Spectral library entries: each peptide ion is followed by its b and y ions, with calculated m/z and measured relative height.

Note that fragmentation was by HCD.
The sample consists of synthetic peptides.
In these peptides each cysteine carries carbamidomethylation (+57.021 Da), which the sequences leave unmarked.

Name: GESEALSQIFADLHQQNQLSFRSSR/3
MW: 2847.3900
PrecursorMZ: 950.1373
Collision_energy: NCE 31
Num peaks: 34
175.12 6 y1
187.07 19 b2
262.15 2 y2
274.10 14 b3
349.18 4 y3
370.20 3 y6^2
403.15 5 b4
426.74 1 y7^2
474.18 11 b5
547.79 2 y9^2
587.27 5 b6
611.82 3 y10^2
652.35 1 y5
674.30 3 b7
675.85 6 y11^2
739.38 1 y6
744.38 11 y12^2
800.92 68 y13^2
858.43 11 y14^2
893.95 23 y15^2
915.44 2 b9
967.48 67 y16^2
980.53 1 y8
1024.03 43 y17^2
1062.51 1 b10
1088.06 29 y18^2
1094.57 2 y9
1131.57 100 y19^2
1188.11 41 y20^2
1223.63 25 y21^2
1288.15 4 y22^2
1331.67 8 y23^2
1350.69 1 y11
1600.83 1 y13

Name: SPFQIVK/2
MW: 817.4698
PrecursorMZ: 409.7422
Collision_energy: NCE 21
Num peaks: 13
147.11 18 y1
185.09 20 b2
246.18 6 y2
317.70 10 y5^2
332.16 2 b3
359.27 5 y3
366.23 100 y6^2
460.22 4 b4
487.32 9 y4
573.30 8 b5
634.39 50 y5
672.37 8 b6
731.45 7 y6

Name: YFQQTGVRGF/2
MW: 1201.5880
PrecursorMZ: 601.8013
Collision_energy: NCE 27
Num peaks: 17
166.09 3 y1
311.14 31 b2
318.68 3 y6^2
379.21 22 y3
439.20 18 b3
446.74 16 y8^2
478.28 8 y4
519.26 2 b9^2
520.27 8 y9^2
535.30 48 y5
567.26 6 b4
636.35 72 y6
668.30 3 b5
764.40 85 y7
892.46 100 y8
980.49 2 b8
1039.53 17 y9

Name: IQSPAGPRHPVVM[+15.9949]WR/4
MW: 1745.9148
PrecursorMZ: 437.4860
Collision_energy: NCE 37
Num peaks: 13
175.12 100 y1
242.15 28 b2
361.20 33 y2
402.22 42 y6^2
473.59 20 y12^3
597.32 16 y9^2
607.30 98 y4
625.83 24 y10^2
661.35 41 y11^2
706.37 39 y5
709.88 50 y12^2
803.42 37 y6
940.48 6 y7

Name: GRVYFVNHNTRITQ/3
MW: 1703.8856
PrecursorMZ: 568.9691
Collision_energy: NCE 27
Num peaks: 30
147.08 38 y1
214.13 3 b2
248.12 15 y2
312.17 3 b5^2
313.20 1 b3
361.70 4 b6^2
418.72 2 b7^2
435.23 73 y7^2
476.26 9 b4
487.25 49 b8^2
492.25 28 y8^2
517.31 9 y4
541.79 6 y9^2
544.28 48 b9^2
594.80 6 b10^2
615.32 7 y10^2
618.36 56 y5
623.33 44 b5
672.85 13 b11^2
696.85 6 y11^2
722.40 37 b6
729.39 9 b12^2
732.40 100 y6
746.39 9 y12^2
779.92 29 b13^2
836.44 84 b7
869.46 28 y7
973.50 2 b8
983.50 16 y8
1082.57 2 y9

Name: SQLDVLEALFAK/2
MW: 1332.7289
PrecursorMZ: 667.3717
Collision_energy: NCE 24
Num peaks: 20
147.11 4 y1
216.10 100 b2
218.15 7 y2
329.18 20 b3
365.22 11 y3
444.21 18 b4
478.30 3 y4
543.28 12 b5
549.34 10 y5
559.83 9 y10^2
623.86 3 y11^2
656.36 4 b6
678.38 28 y6
791.47 66 y7
856.44 2 b8
890.53 30 y8
969.53 2 b9
1005.56 58 y9
1116.59 2 b10
1118.65 66 y10

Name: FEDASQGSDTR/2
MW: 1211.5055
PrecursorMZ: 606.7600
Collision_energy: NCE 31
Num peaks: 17
175.12 5 y1
276.17 39 y2
277.12 50 b2
375.67 3 y7^2
391.19 4 y3
392.15 42 b3
463.18 7 b4
478.23 8 y4
533.23 2 y10^2
535.25 46 y5
550.21 3 b5
663.31 29 y6
678.27 2 b6
750.34 60 y7
821.37 32 y8
936.40 100 y9
1065.44 13 y10

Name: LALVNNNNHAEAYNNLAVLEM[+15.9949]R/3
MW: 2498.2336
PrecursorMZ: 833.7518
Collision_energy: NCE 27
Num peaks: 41
175.12 6 y1
185.13 48 b2
298.21 49 b3
322.15 10 y2
332.18 2 y5^2
397.28 11 b4
451.20 16 y3
511.32 2 b5
531.28 2 b10^2
564.28 42 y4
595.80 7 b11^2
619.81 2 y10^2
625.37 2 b6
631.32 14 b12^2
663.35 58 y5
712.85 7 b13^2
734.39 100 y6
769.87 13 b14^2
823.90 2 y14^2
826.89 32 b15^2
847.47 21 y7
880.92 3 y15^2
883.43 22 b16^2
918.95 3 b17^2
937.94 4 y16^2
961.51 16 y8
990.51 4 b9
994.97 8 y17^2
1051.99 46 y18^2
1061.55 6 b10
1075.56 13 y9
1101.52 34 y19^2
1158.06 20 y20^2
1190.59 8 b11
1193.58 7 y21^2
1238.62 7 y10
1261.63 9 b12
1309.66 5 y11
1438.70 2 y12
1509.74 2 y13
1652.78 2 b15

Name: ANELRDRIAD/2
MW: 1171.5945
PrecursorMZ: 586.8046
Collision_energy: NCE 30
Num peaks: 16
134.04 9 y1
186.09 21 b2
205.08 23 y2
315.13 16 b3
318.17 3 y3
373.20 2 y6^2
428.23 35 b7^2
429.74 83 y7^2
474.27 43 y4
484.77 17 b8^2
494.26 8 y8^2
520.29 100 b9^2
551.29 4 y9^2
584.32 9 b5
589.29 16 y5
699.34 38 b6

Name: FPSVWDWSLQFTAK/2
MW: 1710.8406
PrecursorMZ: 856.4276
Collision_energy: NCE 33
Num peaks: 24
147.11 21 y1
218.15 25 y2
245.13 49 b2
319.20 35 y3
332.16 59 b3
431.23 21 b4
466.27 44 y4
594.32 33 y5
617.31 11 b5
641.32 2 y10^2
707.41 29 y6
732.34 19 b6
782.89 27 y13^2
794.44 54 y7
918.41 5 b7
980.52 69 y8
1005.45 6 b8
1095.55 77 y9
1118.53 7 b9
1246.59 6 b10
1281.63 100 y10
1380.69 17 y11
1467.73 29 y12
1564.78 2 y13

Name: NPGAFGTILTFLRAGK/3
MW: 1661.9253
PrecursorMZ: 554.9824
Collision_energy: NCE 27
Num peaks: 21
147.11 5 y1
212.10 18 b2
269.12 5 b3
340.16 7 b4
346.22 4 y6^2
396.74 17 y7^2
431.27 4 y4
453.28 13 y8^2
509.82 5 y9^2
544.36 10 y5
560.35 9 y10^2
588.86 100 y11^2
645.30 4 b7
662.39 54 y12^2
691.42 13 y6
697.91 27 y13^2
726.42 81 y14^2
758.38 5 b8
774.95 13 y15^2
792.47 34 y7
905.56 14 y8

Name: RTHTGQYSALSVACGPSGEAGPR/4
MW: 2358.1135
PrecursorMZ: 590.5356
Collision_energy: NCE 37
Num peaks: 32
175.12 10 y1
258.16 4 b2
272.17 5 y2
329.19 19 y3
341.17 24 b6^2
385.69 41 y8^2
395.21 13 b3
400.23 39 y4
401.54 7 b11^3
414.20 11 y9^2
422.71 29 b7^2
466.22 64 b8^2
494.22 7 y10^2
496.26 6 b4
501.74 99 b9^2
529.27 12 y5
553.28 7 b5
558.28 40 b10^2
586.29 53 y6
601.80 57 b11^2
651.33 4 b12^2
673.33 70 y7
681.34 23 b6
770.38 90 y8
827.40 100 y9
844.41 12 b7
931.44 8 b8
987.43 42 y10
1002.48 28 b9
1058.47 13 y11
1115.56 9 b10
1202.59 4 b11